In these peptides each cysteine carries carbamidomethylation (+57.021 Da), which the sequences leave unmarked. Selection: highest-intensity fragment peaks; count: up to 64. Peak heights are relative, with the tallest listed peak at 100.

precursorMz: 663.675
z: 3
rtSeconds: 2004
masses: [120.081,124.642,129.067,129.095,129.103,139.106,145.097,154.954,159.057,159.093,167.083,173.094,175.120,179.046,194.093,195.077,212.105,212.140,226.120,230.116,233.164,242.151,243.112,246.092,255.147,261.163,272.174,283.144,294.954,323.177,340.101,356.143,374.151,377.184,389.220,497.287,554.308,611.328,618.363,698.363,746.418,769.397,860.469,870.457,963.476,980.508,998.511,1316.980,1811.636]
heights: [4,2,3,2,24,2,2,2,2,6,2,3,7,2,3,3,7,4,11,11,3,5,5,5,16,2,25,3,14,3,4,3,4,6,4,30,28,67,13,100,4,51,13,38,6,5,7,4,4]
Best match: KTQFLQNMQTASGGPQPR (0.99)
Mods: none | Molecular formula: C84H137N27O27S | Intensity explained: 84% | Source protein: Tubulin epsilon and delta complex protein 2 (TEDC2, Q7L2K0) | Taxon: Homo sapiens | Order not shown by the fragments: K1-L5, P15-Q16
Fragment matches:
- imm. F, 120.081
- internal TA-CO, 145.097
- internal TA, 173.094
- y1, 175.120
- internal GGP, 212.105
- b2-H2O, 212.140
- internal PQ, 226.120
- internal TQ, 230.116
- internal FL-CO, 233.164
- internal LQ, 242.151
- internal QN, 243.112
- internal NM, 246.092
- y2-NH3, 255.147
- internal FL, 261.163
- y2, 272.174
- internal GPQ, 283.144
- internal QNM, 374.151
- internal TQF, 377.184
- internal QFL, 389.220
- y4, 497.287
- y5, 554.308
- y6, 611.328
- b5, 618.363
- y7, 698.363
- b6, 746.418
- y8, 769.397
- b7, 860.469
- y9, 870.457
- y10-H2O, 980.508
- y10, 998.511

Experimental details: The sample originates from Homo sapiens. Fragmentation type: HCD.